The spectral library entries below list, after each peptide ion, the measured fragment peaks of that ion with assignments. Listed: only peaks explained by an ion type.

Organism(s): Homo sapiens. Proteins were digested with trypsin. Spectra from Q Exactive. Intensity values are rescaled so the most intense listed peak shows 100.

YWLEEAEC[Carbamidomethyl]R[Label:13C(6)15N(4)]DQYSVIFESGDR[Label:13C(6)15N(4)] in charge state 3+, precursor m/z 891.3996
185.127|40 <y1>
201.087|7 <internal-EA>
215.139|11 <internal-LE-CO>
243.135|12 <internal-LE>
259.092|8 <internal-EE>
272.175|11 <internal-WL-CO>
300.170|5 <internal-WL>
312.120|7 <internal-EEA-H2O>
322.155|88 <a2>
330.129|8 <internal-EEA>
350.150|100 <b2>
372.174|8 <internal-LEE>
444.206|31 <y4>
463.232|10 <b3>
555.244|5 <y5-H2O>
573.249|14 <y5>
720.319|37 <y6>
833.403|26 <y7>
867.890|8 <y14-NH3++>
876.402|16 <y14++>
932.473|7 <y8>
940.923|12 <y15++>
976.435|22 <y16++>
976.944|33 <b15++>
1019.506|20 <y9>
1040.966|22 <y17++>
1096.484|10 <y18-H2O++>
1105.480|38 <y18++>
1153.509|7 <y19-NH3++>
1162.022|58 <y19++>
1182.565|10 <y10>
1310.628|11 <y11>
Assignment confidence: 0.99

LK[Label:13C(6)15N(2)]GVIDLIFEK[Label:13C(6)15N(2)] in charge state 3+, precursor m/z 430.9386
120.081|54 <Imm-F>
137.116|100 <y1-H2O>
155.127|69 <y1>
250.200|12 <b2>
266.159|44 <y2-H2O>
270.181|5 <internal-GVI>
284.170|31 <y2>
293.207|8 <internal-K[Label:13C(6)15N(2)]GV>
307.223|4 <b3>
342.202|8 <internal-IDL>
378.294|12 <a4>
385.207|8 <internal-GVID>
388.277|3 <b4-H2O>
406.290|16 <b4>
519.377|7 <b5>
544.321|30 <y4>
616.387|4 <b6-H2O>
634.400|23 <b6>
657.406|7 <y5>
747.490|4 <b7>
772.432|6 <y6>
Assignment confidence: 0.99

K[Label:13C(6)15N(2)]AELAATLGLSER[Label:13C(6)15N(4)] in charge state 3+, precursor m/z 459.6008
102.055|8 <Imm-E>
185.128|50 <y1>
258.146|6 <internal-GLS>
314.171|13 <y2>
337.196|6 <b3>
401.202|38 <y3>
450.282|5 <b4>
514.285|22 <y4>
521.318|12 <b5>
571.308|100 <y5>
574.341|6 <b6-H2O>
592.352|12 <b6>
675.395|19 <b7-H2O>
684.391|19 <y6>
693.399|15 <b7>
Assignment confidence: 0.99

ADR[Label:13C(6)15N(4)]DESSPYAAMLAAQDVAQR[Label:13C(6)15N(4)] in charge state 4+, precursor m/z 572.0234
185.127|33 <y1>
187.071|24 <b2>
200.103|28 <internal-AQ>
233.129|33 <internal-PY-CO>
261.122|18 <internal-PY>
313.185|31 <y2>
384.224|69 <y3>
403.198|19 <internal-PYAA>
483.289|76 <y4>
534.235|23 <internal-PYAAM>
581.294|33 <y5-NH3>
587.255|32 <b11++>
598.321|100 <y5>
726.380|37 <y6>
753.303|34 <b7-H2O>
771.315|41 <b7>
868.454|39 <y8>
Assignment confidence: 0.99

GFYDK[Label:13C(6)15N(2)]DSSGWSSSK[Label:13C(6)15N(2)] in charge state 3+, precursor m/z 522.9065
120.081|100 <Imm-F>
136.076|45 <Imm-Y>
137.116|42 <y1-H2O>
155.127|10 <y1>
159.092|21 <Imm-W>
177.102|90 <a2>
187.087|3 <b2-H2O>
205.097|8 <b2>
216.113|4 <internal-GW-CO>
224.149|4 <y2-H2O>
242.159|14 <y2>
244.109|3 <internal-GW>
251.102|4 <internal-YD-CO>
252.144|9 <internal-DK[Label:13C(6)15N(2)]>
279.098|4 <internal-YD>
293.142|3 <y5-NH3++>
329.191|12 <y3>
367.172|5 <internal-DK[Label:13C(6)15N(2)]D>
398.212|3 <y4-H2O>
416.223|24 <y4>
530.232|7 <internal-YDK[Label:13C(6)15N(2)]D>
533.754|3 <y10-H2O++>
542.767|12 <y10++>
591.274|3 <y11-H2O++>
600.278|7 <y11++>
602.305|8 <y5>
659.323|12 <y6>
681.812|8 <y12++>
746.352|9 <y7>
833.388|14 <y8>
930.401|4 <y9-H2O>
948.413|17 <y9>
1084.533|2 <y10>
Assignment confidence: 0.99